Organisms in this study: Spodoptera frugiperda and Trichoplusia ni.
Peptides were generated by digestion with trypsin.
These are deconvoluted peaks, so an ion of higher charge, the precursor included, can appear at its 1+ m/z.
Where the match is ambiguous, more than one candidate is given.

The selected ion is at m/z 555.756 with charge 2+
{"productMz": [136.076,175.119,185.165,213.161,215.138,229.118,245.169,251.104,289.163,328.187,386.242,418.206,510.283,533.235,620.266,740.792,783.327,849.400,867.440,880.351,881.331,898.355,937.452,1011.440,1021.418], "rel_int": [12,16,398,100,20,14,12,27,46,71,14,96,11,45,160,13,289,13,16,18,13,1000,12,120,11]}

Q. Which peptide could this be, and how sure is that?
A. VIDYSDEGGR
Estimated confidence: 0.99

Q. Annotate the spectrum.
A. 898.355 [y8], 185.165 [a2], 783.327 [y7], 620.266 [y6], 1011.440 [y9], 213.161 [b2], 418.206 [y4], 328.187 [b3], 289.163 [y3], 533.235 [y5], 251.104 [internal YS], 880.351 [y8-H2O], 175.119 [y1], 229.118 [internal ID], 881.331 [y8-NH3], 136.076 [Imm-Y]

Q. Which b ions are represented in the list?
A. b2 and b3.

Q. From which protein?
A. ATP-dependent helicase brm (LOC113492515, A0A7E5VBY5, Trichoplusia ni), residues 1526 to 1535.

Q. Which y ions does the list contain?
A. y1, y3, y4, y5, y6, y7, y8 and y9.

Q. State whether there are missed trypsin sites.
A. Zero missed sites.